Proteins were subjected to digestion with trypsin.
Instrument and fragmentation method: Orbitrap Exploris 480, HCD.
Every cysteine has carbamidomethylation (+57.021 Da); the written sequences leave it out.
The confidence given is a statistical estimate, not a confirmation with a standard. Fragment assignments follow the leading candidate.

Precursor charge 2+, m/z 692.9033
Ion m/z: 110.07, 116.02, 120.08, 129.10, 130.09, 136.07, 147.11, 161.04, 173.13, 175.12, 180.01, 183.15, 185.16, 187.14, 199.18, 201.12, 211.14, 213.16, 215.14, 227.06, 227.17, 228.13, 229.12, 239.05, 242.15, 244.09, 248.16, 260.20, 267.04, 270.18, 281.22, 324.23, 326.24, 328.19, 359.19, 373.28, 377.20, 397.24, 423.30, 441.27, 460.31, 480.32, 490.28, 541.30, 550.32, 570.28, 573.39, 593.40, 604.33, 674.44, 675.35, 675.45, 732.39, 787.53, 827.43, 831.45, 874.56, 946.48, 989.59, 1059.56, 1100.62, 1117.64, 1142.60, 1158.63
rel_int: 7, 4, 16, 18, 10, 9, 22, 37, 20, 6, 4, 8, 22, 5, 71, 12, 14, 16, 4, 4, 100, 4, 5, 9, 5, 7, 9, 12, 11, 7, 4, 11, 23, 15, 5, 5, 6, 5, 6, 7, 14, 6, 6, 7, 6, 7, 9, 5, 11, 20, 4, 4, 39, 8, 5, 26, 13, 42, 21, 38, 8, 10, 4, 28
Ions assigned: 129.10 = y1-H2O | 130.09 = y1-NH3 | 147.11 = y1 | 185.16 = LV-CO internal | 199.18 = a2 | 201.12 = LD-CO internal | 213.16 = LV internal | 227.17 = b2 | 228.13 = NL internal | 229.12 = LD internal | 248.16 = y2 | 326.24 = b3 | 328.19 = VLD internal | 359.19 = y3-H2O | 377.20 = y3 | 441.27 = LVLD internal | 490.28 = y4 | 604.33 = y5 | 732.39 = y7 | 831.45 = y8 | 946.48 = y9 | 1059.56 = y10 | 1158.63 = y11
Rank 1: ILVLDVGANLETK
Conf.: 99%
PTMs: none | Chemical formula: C62H109N15O20 | Observed mass: 1383.792 Da | Order not fixed by the main ion series: G7-A8